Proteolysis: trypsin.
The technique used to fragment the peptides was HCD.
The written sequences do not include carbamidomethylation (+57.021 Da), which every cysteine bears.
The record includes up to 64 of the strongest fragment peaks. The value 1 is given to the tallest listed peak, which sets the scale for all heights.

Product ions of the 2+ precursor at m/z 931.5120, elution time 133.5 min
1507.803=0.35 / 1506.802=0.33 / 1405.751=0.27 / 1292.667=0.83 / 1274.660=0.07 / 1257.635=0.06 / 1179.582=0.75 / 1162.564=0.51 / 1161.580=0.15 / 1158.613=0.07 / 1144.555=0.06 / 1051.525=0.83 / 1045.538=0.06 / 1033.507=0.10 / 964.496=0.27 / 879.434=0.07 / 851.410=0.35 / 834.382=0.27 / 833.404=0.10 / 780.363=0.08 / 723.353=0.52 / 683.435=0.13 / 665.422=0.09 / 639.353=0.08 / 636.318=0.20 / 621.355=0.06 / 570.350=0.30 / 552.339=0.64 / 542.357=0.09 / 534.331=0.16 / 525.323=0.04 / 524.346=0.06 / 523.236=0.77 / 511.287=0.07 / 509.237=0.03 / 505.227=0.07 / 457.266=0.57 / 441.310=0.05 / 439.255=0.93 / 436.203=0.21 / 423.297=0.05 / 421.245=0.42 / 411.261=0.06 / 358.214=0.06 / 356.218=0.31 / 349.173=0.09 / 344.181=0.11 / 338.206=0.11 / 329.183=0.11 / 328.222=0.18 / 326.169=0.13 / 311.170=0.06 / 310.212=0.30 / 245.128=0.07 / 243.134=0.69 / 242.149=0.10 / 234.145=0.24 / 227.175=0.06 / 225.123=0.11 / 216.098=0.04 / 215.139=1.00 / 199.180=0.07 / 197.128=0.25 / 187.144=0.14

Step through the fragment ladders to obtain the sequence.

Neutral precursor mass: 1861.009 Da, from m/z 931.5120 at charge 2+.

y ladder from the C-terminus, baseline water + proton = 19.018:
y2 234.145: +215.127 = possibly K + S
y3 349.173: +115.028 = D
y4 436.203: +87.030 = S
y5 523.236: +87.033 = S
y6 636.318: +113.082 = L/I
y7 723.353: +87.035 = S
y8 851.410: +128.057 = Q
y9 964.496: +113.086 = L/I
y10 1051.525: +87.029 = S
y11 1179.582: +128.057 = Q
y12 1292.667: +113.085 = L/I
y13 1405.751: +113.084 = L/I
y14 1506.802: +101.051 = T
Beyond the last y ion, up to the whole peptide (MH+): 355.21 = a stretch of undetermined residues

Start at 1.007 (a proton) and follow the b series from the N-terminus:
b2 243.134: +242.127 = possibly E + L/I, or K + N
b3 356.218: +113.084 = L/I
b4 457.266: +101.048 = T
b5 570.350: +113.084 = L/I
b6 683.435: +113.085 = L/I

That gives (242.127 Da)LTLLQSLQSLSSD(215.127 Da); these steps do not settle the rest. L = Leu or Ile.

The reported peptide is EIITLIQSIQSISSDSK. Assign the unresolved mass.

EI accounts for the 242.127 gap (calc. 242.127).
SK accounts for the 215.127 gap (calc. 215.127).
The peptide's calculated mass is 1861.004 Da.

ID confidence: secure
Peak assignments: 234.145 y_2+ +SK; 349.173 y_3+ +D; 436.203 y_4+ +S; 523.236 y_5+ +S; 636.318 y_6+ +I; 723.353 y_7+ +S; 851.410 y_8+ +Q; 964.496 y_9+ +I; 1051.525 y_10+ +S; 1179.582 y_11+ +Q; 1292.667 y_12+ +I; 1405.751 y_13+ +L; 1506.802 y_14+ +T; 243.134 b_2+ +EI; 356.218 b_3+ +I; 457.266 b_4+ +T; 570.350 b_5+ +L; 683.435 b_6+ +I; 505.227 y_5-H2O+; 833.404 y_8-H2O+; 834.382 y_8-NH3+; 1033.507 y_10-H2O+; 1161.580 y_11-H2O+; 1162.564 y_11-NH3+; 1274.660 y_12-H2O+; 225.123 b_2-H2O+; 338.206 b_3-H2O+; 439.255 b_4-H2O+; 552.339 b_5-H2O+; 665.422 b_6-H2O+; 215.139 a_2+; 328.222 a_3+; 542.357 a_5+; 199.180 internal-II-CO; 216.098 internal-QS; 227.175 internal-II; 242.149 internal-IQ; 311.170 internal-IQS-H2O; 329.183 internal-IQS; 441.310 internal-IITL; 1507.803 y_14+ 13C